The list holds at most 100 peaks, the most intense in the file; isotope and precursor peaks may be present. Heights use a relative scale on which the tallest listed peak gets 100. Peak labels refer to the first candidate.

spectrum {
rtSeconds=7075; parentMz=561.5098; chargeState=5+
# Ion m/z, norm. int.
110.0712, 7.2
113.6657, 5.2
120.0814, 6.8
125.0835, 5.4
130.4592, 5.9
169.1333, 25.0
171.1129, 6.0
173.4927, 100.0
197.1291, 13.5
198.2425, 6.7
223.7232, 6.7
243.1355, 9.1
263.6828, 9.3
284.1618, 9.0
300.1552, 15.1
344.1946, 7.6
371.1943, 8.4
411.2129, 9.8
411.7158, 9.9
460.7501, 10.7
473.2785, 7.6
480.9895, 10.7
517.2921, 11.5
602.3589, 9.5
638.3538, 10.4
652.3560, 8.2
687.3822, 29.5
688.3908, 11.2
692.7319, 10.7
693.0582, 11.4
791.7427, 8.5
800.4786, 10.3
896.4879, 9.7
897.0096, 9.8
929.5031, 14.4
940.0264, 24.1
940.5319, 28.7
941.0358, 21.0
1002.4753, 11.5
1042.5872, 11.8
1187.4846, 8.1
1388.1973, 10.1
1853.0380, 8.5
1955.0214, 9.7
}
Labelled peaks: 687.38 [y6] | 344.19 [y6++] | 929.50 [y8 +EI] | 1042.59 [y9 +I] | 896.49 [y16++] | 940.03 [y17++ +S] | 171.11 [b2 +IG] | 300.16 [b3 +E] | 284.16 [SPV internal] | 371.19 [GEIA internal] | 110.07 [imm. H] | 688.39 [y6 iso1] | 940.53 [y17++ iso1] | 941.04 [y17++ iso2]
Candidate peptides:
  IGEIATGSPVSTELGHVLIEISSTHKK: good, 90%
Formula: C123H207N33O41 | Theoretical neutral mass: 2802.5127 Da | Mass error: -0.0 ppm | Intensity explained: 35% | Bond coverage: 7 of 26 | Protein match: BAR/IMD domain-containing adapter protein 2-like 1 (BAIAP2L1, Q9UHR4) | Position in protein: 58-84 | Organism: Homo sapiens

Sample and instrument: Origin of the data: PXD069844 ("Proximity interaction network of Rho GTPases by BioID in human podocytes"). Species sampled: Homo sapiens. Sample conditions: material: immortalized podocytes, streptavidin pulldown; treatment: BioID bait Rac1; genotype: nucleotide-free mutant. Protease: trypsin. Mass spectrometer used: Orbitrap Fusion.